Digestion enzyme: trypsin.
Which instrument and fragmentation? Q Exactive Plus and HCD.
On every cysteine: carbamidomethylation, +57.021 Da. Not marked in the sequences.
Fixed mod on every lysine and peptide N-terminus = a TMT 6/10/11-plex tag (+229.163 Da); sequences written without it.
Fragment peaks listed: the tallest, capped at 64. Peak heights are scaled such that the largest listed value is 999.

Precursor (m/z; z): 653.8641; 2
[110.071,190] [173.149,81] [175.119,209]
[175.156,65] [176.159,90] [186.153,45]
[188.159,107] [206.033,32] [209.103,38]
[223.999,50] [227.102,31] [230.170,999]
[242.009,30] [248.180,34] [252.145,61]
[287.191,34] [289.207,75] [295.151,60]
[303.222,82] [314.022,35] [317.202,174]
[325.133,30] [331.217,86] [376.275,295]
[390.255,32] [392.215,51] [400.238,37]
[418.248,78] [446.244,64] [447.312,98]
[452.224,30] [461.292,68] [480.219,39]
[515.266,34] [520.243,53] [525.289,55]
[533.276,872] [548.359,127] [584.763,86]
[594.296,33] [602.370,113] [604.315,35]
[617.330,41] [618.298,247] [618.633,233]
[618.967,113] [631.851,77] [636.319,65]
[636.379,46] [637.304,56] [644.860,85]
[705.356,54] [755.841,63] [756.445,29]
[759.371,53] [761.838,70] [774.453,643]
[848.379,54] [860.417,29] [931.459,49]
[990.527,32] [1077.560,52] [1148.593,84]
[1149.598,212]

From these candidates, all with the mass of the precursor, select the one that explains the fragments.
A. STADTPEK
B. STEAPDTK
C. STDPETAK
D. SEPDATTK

Answer C: STDPETAK.

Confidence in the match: 0.99
Labelled peaks: {"230.170": "tag ion", "289.207": "a1+", "317.202": "b1+", "376.275": "y1+", "390.255": "a2+", "400.238": "b2-H2O+", "418.248": "b2+", "447.312": "y2+", "515.266": "b3-H2O+", "533.276": "b3+", "548.359": "y3+", "644.860": "prec-H2O++", "756.445": "y5-H2O+", "759.371": "b5+", "774.453": "y5+", "860.417": "b6+", "931.459": "b7+", "990.527": "y7+"}